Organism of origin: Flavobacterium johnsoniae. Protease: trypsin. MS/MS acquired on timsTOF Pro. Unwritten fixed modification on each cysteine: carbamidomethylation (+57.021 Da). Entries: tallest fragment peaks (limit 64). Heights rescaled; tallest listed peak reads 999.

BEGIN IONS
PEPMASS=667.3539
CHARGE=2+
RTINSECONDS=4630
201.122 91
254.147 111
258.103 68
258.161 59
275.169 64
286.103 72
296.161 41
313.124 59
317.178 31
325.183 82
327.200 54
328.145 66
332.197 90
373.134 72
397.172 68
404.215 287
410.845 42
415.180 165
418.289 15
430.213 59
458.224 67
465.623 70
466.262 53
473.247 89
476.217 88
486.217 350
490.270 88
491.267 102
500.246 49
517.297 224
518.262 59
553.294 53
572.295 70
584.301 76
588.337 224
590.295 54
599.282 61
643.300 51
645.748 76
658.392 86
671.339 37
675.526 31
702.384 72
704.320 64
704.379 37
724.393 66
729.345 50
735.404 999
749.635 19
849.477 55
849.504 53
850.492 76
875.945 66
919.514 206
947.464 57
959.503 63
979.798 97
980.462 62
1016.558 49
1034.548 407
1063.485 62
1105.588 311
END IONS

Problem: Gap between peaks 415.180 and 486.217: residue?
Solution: The spacing comes out at 71.037. That corresponds to alanine (A), residue mass 71.037.

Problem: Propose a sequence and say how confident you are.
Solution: DIADAIFAIEQK
Est. probability: 0.99

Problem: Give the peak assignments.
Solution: 201.122 -> a2, 275.169 -> y2, 332.197 -> int. AIF, 397.172 -> b4-H2O, 404.215 -> y3, 415.180 -> b4, 458.224 -> a5, 486.217 -> b5, 517.297 -> y4, 553.294 -> y10^2+, 588.337 -> y5, 735.404 -> y6, 919.514 -> y8, 1034.548 -> y9, 1105.588 -> y10

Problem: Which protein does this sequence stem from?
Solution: Pyruvate kinase (BKM63_06705, A0A1J7BV36), residues 176 to 187; the same sequence is also encoded elsewhere (other genes: 1).

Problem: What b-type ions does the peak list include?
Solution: b4 and b5.

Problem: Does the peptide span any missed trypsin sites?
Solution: None.

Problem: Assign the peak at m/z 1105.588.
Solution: m/z 1105.588 corresponds to y10, i.e. the last 10 residues (ADAIFAIEQK), charge 1+.